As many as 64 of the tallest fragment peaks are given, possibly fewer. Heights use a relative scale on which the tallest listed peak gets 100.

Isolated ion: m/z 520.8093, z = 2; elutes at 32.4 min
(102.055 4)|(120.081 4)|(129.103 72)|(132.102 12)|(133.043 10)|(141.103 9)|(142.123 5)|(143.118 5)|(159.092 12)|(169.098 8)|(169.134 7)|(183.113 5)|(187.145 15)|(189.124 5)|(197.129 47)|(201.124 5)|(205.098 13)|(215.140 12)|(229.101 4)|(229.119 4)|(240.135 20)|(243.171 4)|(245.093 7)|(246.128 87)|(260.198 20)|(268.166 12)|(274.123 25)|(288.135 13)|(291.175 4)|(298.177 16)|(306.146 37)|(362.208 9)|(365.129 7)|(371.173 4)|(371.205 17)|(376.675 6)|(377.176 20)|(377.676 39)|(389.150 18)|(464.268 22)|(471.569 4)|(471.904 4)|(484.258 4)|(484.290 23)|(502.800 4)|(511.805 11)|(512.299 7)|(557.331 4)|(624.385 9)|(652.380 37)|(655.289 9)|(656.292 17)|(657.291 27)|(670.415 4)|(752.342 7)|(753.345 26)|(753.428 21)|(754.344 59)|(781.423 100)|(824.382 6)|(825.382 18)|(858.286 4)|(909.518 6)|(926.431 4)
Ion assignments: 132.10 = y(1) +L, 260.20 = y(2) +K, 557.33 = y(5) +PAE, 670.42 = y(6) +L, 371.21 = b(3) +RVD, 484.29 = b(4) +L, 291.18 = b(5)²⁺ +P, 652.38 = b(6) +A, 781.42 = b(7) +E, 909.52 = b(8) +K, 243.17 = y(2)-NH3, 624.39 = a(6), 753.43 = a(7), 511.81 = p-H2O²⁺, 512.30 = p-NH3²⁺, 102.06 = imm. E
Best hit: RVDLPAEKL
Certainty: secure
Modified residues: none
Molecular formula: C46H81N13O14
Theoretical neutral mass: 1039.6026 Da
Mass error: +1.4 ppm
Matched intensity: 27%
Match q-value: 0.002
Protein: IgGFc-binding protein (FCGBP, Q9Y6R7)
Measured neutral mass: 1039.604 Da
Order not fixed by the main ion series: R1-D3

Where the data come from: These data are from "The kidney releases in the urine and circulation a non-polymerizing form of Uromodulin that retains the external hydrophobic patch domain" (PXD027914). Derived from Homo sapiens. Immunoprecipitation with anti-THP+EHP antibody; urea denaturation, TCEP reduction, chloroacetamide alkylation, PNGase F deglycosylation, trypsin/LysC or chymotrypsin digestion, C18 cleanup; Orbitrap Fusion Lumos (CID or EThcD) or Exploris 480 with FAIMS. Conditions of this sample: method: Orbitrap Fusion Lumos, chymotrypsin digest, EThcD. Proteolytic enzyme: chymotrypsin. MS2 fragmentation method: HCD.